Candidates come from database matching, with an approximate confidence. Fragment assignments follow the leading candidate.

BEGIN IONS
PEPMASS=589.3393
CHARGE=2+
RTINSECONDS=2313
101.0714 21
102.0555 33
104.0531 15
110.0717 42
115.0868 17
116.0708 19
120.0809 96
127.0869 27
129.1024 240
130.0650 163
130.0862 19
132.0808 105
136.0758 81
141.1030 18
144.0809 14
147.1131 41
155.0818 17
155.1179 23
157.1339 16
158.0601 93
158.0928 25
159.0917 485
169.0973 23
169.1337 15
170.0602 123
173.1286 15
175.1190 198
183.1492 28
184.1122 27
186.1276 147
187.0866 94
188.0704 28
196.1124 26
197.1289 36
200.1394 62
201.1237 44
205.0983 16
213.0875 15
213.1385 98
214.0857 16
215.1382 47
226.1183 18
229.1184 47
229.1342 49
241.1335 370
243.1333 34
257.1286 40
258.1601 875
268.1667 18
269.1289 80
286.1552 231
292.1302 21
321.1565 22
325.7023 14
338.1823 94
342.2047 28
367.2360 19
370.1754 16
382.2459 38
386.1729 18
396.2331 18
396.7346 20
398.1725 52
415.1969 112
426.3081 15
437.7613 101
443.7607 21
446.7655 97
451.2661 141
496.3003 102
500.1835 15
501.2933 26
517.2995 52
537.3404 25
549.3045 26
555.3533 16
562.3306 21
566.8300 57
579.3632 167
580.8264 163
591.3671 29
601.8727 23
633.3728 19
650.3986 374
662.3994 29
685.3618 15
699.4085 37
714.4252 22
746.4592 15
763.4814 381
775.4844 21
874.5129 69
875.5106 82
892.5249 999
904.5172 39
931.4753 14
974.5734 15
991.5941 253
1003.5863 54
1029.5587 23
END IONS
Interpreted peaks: imm. E at 102.0555 | imm. Y at 136.0758 | y1-NH3 at 158.0928 | imm. W at 159.0917 | y1 at 175.1190 | internal-AK at 200.1394 | internal-VE-CO at 201.1237 | internal-EL-CO at 215.1382 | internal-VE at 229.1184 | internal-EL at 243.1333 | a2 at 258.1601 | b2 at 286.1552 | y2-NH3 at 321.1565 | y5²⁺ at 325.7023 | y2 at 338.1823 | internal-VEL at 342.2047 | y6²⁺ at 382.2459 | b3 at 415.1969 | internal-LAKL at 426.3081 | y7-H2O²⁺ at 437.7613 | y7²⁺ at 446.7655 | y3 at 451.2661 | y8²⁺ at 496.3003 | y4-NH3 at 562.3306 | y4 at 579.3632 | parent-NH3²⁺ at 580.8264 | y5-NH3 at 633.3728 | y5 at 650.3986 | y6-NH3 at 746.4592 | y6 at 763.4814 | y7-H2O at 874.5129 | y7 at 892.5249 | y8-NH3 at 974.5734 | y8 at 991.5941
Interpretation: WVELAKLYR - very high
Modified residues: none
Formula: C57H88N14O13
Monoisotopic mass: 1176.6655 Da
Precursor mass error: -1.3 ppm
Bond coverage: 8 of 8
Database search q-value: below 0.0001
Protein: DNA-dependent protein kinase catalytic subunit (PRKDC, P78527)
Protein's organism: Homo sapiens
Observed mass: 1176.664 Da
Order taken from the database: none

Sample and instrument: The sample is from Homo sapiens. Sample conditions: treatment: untreated. For digestion, trypsin was used. Mass spectrometer Orbitrap Exploris 240, fragmentation HCD.